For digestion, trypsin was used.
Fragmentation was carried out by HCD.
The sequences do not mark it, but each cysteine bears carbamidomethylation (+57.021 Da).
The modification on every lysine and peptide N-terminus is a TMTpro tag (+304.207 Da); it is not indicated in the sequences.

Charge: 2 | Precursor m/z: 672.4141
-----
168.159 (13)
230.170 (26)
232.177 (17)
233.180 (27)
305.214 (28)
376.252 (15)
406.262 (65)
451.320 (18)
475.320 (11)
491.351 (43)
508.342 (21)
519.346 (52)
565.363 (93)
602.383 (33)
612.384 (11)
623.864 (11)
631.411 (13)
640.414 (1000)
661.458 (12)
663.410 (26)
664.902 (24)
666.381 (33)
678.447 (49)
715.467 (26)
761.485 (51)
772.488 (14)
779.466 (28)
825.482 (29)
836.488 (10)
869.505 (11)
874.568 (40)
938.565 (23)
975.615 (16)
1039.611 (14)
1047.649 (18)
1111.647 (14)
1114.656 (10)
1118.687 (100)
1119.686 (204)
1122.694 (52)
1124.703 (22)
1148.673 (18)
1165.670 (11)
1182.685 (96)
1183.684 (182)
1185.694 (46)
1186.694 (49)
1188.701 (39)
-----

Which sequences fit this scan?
{"TIM[+15.9949]IGGK": 0.99}

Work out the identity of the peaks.
tag ion = 305.21; b1 = 406.26; y1 = 451.32; a2 = 491.35; y2 = 508.34; b2 = 519.35; y3 = 565.36; b3-64 = 602.38; p-64(2+) = 640.41; p-18(2+) = 663.41; b3 = 666.38; y4 = 678.45; b4-64 = 715.47; y5-64 = 761.49; b5-64 = 772.49; b4 = 779.47; y5 = 825.48; b5 = 836.49; y6-64 = 874.57; y6 = 938.57